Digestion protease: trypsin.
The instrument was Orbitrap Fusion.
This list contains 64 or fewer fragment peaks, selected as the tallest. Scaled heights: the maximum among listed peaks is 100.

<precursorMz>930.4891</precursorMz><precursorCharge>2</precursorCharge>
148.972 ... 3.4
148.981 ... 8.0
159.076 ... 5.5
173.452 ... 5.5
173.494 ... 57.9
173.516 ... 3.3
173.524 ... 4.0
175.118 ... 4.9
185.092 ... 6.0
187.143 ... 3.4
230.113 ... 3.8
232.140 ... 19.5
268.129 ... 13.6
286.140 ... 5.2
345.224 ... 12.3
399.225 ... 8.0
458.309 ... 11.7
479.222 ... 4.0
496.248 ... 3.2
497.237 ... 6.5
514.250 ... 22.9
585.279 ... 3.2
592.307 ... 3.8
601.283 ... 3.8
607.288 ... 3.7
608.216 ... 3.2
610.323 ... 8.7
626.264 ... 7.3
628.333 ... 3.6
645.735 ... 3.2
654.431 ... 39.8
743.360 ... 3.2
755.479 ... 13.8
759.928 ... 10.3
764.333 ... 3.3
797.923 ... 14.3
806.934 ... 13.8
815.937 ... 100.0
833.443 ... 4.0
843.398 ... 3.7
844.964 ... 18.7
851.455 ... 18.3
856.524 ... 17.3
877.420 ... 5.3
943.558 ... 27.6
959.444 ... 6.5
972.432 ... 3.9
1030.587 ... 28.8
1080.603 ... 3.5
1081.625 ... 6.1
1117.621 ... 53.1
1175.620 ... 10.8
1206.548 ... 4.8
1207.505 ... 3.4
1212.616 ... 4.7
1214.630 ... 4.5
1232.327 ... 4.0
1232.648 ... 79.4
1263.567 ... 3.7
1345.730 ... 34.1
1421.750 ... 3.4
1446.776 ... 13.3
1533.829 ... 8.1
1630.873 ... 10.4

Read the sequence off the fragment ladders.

Precursor at m/z 930.4891 and 2+, hence neutral mass 1858.964 Da.

Reading the y ions from the C-terminus, with water plus a proton (19.018) as the start:
y1 175.118: +156.100 = R
y2 232.140: +57.022 = G
y3 345.224: +113.084 = L/I
y4 458.309: +113.085 = L/I
y6 654.431: +196.122 = perhaps P + V (order unknown)
y7 755.479: +101.048 = T
y8 856.524: +101.045 = T
y9 943.558: +87.034 = S
y10 1030.587: +87.029 = S
y11 1117.621: +87.034 = S
y12 1232.648: +115.027 = D
y13 1345.730: +113.082 = L/I
y14 1446.776: +101.046 = T
y16 1630.873: +184.097 = perhaps P + S (order unknown)
Difference between MH+ and the last y ion: 229.10 = perhaps Q + T (order unknown)

b ladder from the N-terminus, baseline proton = 1.007:
b2 159.076: +158.069 = perhaps A + S, or G + T (order unknown)
b3 230.113: +71.037 = A
b(n) 628.333: +398.220 = unidentified residues
b(n) 743.360: +115.027 = D
b(n) 1206.548: +463.188 = unidentified residues

Combined: [158.069]A[184.097]TLDSSSTT[196.122]LLGR. These steps give only the mass of each gap. Each L may be isoleucine.

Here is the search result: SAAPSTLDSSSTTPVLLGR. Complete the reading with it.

158.069: SA, 158.069 by calculation
184.097: PS, 184.085 by calculation
196.122: PV, 196.121 by calculation
Peptide mass: 1858.964 Da (calculated).

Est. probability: 99%
Fragment ions: b(2) (159.076), y(1) (175.118), int PS (185.092), b(3) (230.113), y(2) (232.140), int PST-H2O (268.129), int PST (286.140), y(3) (345.224), int PSTL (399.225), y(4) (458.309), b(6)-H2O (497.237), int PSTLD (514.250), int PSTLDS (601.283), b(7)-H2O (610.323), b(7) (628.333), y(6) (654.431), b(8) (743.360), y(7) (755.479), y(16)-H2O²⁺ (806.934), y(16)²⁺ (815.937), y(17)²⁺ (851.455), y(8) (856.524), y(9) (943.558), y(10) (1030.587), y(11) (1117.621), b(13) (1206.548), y(12)-H2O (1214.630), y(12) (1232.648), y(13) (1345.730), y(14) (1446.776), y(15) (1533.829), y(16) (1630.873)